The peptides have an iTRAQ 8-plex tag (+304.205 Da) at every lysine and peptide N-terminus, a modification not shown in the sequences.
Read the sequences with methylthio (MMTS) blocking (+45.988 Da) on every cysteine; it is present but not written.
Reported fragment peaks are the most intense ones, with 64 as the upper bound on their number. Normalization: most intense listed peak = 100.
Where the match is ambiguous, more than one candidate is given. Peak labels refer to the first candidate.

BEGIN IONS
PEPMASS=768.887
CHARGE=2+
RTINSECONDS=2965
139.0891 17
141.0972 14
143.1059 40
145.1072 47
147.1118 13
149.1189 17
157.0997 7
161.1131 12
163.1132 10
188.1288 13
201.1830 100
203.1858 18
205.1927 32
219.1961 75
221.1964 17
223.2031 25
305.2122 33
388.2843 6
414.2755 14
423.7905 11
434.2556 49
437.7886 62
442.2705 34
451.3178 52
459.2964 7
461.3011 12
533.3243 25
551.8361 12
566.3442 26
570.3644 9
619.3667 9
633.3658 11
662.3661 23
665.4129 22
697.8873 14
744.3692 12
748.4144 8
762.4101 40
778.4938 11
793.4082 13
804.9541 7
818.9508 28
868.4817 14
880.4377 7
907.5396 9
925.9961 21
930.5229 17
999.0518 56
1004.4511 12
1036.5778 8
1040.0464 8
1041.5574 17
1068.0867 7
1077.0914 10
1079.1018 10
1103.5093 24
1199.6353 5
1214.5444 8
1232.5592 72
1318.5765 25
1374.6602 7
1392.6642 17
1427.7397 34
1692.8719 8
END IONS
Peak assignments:
451.3178  y1 +K
744.3692  y4 +SGC
1004.4511  y6 +EM
434.2556  b1 +E
533.3243  b2 +V
662.3661  b3 +E
793.4082  b4 +M
880.4377  b5 +S
305.2122  whole tag
Potential peptides: {"EVEMSGCK": "99%"}
Modifications: only the fixed ones
Chemical formula: C49[13C]14H109N15[15N]2O20S3
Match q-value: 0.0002
Measured neutral mass: 1535.759 Da
Residues whose order the peaks leave open: G6-C7

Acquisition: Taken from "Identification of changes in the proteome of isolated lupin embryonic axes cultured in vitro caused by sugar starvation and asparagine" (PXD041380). Species in the dataset: Lupinus albus and Lupinus mutabilis. Experimental condition: material: embryonic axes; time: 96 h in vitro culture; medium: Heller medium. The digestion used trypsin. Instrument = Q Exactive.